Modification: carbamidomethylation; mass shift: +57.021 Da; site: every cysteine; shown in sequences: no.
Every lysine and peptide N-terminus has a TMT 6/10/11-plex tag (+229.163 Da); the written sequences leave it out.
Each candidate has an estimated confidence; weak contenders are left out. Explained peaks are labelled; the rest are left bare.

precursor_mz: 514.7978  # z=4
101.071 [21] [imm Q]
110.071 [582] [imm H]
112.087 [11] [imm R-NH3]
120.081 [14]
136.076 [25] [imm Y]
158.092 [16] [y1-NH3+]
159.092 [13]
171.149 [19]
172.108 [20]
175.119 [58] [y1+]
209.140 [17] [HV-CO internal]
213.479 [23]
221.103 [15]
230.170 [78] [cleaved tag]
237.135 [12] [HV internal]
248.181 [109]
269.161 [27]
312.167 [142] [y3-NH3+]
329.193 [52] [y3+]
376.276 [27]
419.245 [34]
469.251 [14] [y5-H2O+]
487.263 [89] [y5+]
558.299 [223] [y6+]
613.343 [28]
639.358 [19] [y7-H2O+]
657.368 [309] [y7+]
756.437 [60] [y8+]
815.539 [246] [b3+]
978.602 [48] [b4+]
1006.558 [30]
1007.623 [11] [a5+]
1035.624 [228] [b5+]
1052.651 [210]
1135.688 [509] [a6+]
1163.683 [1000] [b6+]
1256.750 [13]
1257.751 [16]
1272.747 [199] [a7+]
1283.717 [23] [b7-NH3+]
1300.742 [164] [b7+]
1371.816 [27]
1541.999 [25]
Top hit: KLDYGQHVVAGTPGR
P(correct): 99%
Could also be: -
Elemental formula: C86[13C]8H152N24[15N]2O25; Calculated mass: 2055.1631 Da; Explained intensity: 86%; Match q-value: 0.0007; Neutral mass: 2055.162 Da; Stretches of unproven order: K1-D3, G11-T12, P13-G14

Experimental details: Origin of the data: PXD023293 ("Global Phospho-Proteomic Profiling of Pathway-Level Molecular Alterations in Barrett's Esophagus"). The sample is from Homo sapiens. Sample details: material: esophageal biopsy; multiplexed: Barrett's esophagus, paired adjacent normal and non-Barrett's control biopsies. The digesting enzyme was trypsin. The mass spectrometer used for acquisition was Q Exactive HF-X. Fragment peaks have been charge-reduced to 1+ wherever their charge could be determined.